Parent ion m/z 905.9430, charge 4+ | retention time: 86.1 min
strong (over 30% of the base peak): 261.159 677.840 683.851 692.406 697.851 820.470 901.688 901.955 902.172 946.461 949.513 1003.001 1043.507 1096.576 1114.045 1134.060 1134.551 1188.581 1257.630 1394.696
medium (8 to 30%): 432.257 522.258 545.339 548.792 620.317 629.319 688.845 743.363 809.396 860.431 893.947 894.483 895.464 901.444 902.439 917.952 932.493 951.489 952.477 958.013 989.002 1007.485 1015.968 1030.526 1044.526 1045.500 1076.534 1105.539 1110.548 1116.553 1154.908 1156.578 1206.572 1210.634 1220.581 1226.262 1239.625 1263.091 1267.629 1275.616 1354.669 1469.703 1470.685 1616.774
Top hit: STWRFHLDLTHPVEDGIFDSGNFEQFLREK [very high, 99%]
Elemental formula: C165H238N44O49; Mass error: -1.5 ppm; Intensity explained: 67%; Source protein: Ribosomal protein eL22-like 1 (Rpl22l1, Q9D7S7); Taxon: Mus musculus; Observed mass: 3619.743 Da
Explained peaks: 261.159 -> IF internal | 432.257 -> y_3 | 522.258 -> b_8 2+ | 545.339 -> y_4 | 548.792 -> y_8 2+ | 620.317 -> b_10-H2O 2+ | 629.319 -> b_10 2+ | 677.840 -> y_11 2+ | 688.845 -> b_11-H2O 2+ | 692.406 -> y_5 | 697.851 -> b_11 2+ | 820.470 -> y_6 | 860.431 -> b_14 2+ | 893.947 -> y_15 2+ | 901.444 -> prec-H2O 4+ | 901.688 -> prec-NH3 4+ | 917.952 -> b_15 2+ | 932.493 -> y_7-NH3 | 946.461 -> b_16 2+ | 949.513 -> y_7 | 1003.001 -> b_17 2+ | 1015.968 -> y_17 2+ | 1043.507 -> b_8 | 1076.534 -> b_18 2+ | 1096.576 -> y_8 | 1105.539 -> y_19-NH3 2+ | 1114.045 -> y_19 2+ | 1134.060 -> b_19 2+ | 1156.578 -> b_9 | 1210.634 -> y_9 | 1239.625 -> b_10-H2O | 1257.630 -> b_10 | 1263.091 -> b_22 2+ | 1267.629 -> y_10 | 1354.669 -> y_11 | 1394.696 -> b_11 | 1469.703 -> y_12 | 1616.774 -> y_13

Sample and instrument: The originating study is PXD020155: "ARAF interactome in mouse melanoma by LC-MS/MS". The sample comes from Mus musculus. Proteins were subjected to digestion with trypsin. MS instrument: Q Exactive HF-X | fragmentation: HCD.